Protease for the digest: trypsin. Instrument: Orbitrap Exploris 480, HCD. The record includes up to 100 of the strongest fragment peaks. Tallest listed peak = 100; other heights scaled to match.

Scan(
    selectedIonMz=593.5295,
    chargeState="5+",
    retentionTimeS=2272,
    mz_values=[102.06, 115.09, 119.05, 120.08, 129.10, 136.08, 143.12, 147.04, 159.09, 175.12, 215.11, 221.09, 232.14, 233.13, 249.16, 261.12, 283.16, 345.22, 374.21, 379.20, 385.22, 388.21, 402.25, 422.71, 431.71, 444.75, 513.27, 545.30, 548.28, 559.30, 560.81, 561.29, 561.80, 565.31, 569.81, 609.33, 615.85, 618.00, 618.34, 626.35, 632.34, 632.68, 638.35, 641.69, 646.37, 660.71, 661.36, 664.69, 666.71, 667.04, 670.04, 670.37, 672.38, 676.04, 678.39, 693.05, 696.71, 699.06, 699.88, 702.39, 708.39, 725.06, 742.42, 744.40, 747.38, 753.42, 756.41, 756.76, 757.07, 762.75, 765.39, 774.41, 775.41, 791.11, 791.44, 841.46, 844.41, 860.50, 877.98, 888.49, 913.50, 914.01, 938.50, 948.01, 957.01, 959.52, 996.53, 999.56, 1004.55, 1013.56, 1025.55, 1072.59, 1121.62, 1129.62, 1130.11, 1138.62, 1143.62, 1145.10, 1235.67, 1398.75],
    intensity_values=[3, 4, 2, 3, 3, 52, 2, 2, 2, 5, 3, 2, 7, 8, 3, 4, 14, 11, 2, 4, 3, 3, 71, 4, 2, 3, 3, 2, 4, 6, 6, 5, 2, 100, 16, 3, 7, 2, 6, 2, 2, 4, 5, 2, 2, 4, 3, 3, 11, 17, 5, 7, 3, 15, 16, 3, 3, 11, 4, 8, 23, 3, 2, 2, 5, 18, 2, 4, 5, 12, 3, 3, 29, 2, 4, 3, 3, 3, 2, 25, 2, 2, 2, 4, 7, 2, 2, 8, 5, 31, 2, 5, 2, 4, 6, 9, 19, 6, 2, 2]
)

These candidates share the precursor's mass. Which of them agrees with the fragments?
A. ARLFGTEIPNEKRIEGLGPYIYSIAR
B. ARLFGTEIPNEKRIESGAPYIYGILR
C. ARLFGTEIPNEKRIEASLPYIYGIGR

ARLFGTEIPNEKRIEASLPYIYGIGR, listed as C. For the b and y ions, the match counts are 10 for A, 7 for B and 26 for C.

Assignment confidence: very high
Interpreted peaks:
- y5, 565.31
- y4, 402.25
- Y immonium, 136.08
- b18^2, 1013.56
- b7, 775.41
- b8, 888.49
- b19^3, 708.39
- b20^2, 1143.62
- y6, 678.39
- y10^2, 569.81
- b18^3, 676.04
- y5^2, 283.16
- b20^3, 762.75
- y3, 345.22
- y10, 1138.62
- internal PY-CO, 233.13
- y2, 232.14
- b17^2, 957.01
- y10-H2O^2, 560.81
- b17^3, 638.35
- y1, 175.12
- b18-H2O^2, 1004.55
- internal PY, 261.12
- b17-H2O^2, 948.01
- b7-H2O^2, 379.20
- y5-NH3, 548.28
- a8, 860.50
- y6-NH3, 661.36
- y7, 841.46
- b7^2, 388.21
- y2-NH3, 215.11
- E immonium, 102.06
- b16^3, 609.33
- F immonium, 120.08
- b8^2, 444.75
- y4-NH3, 385.22
- b16^2, 913.50
- b6, 646.37
- y8, 938.50
- b15^2, 877.98
- internal LPY, 374.21
- internal YG, 221.09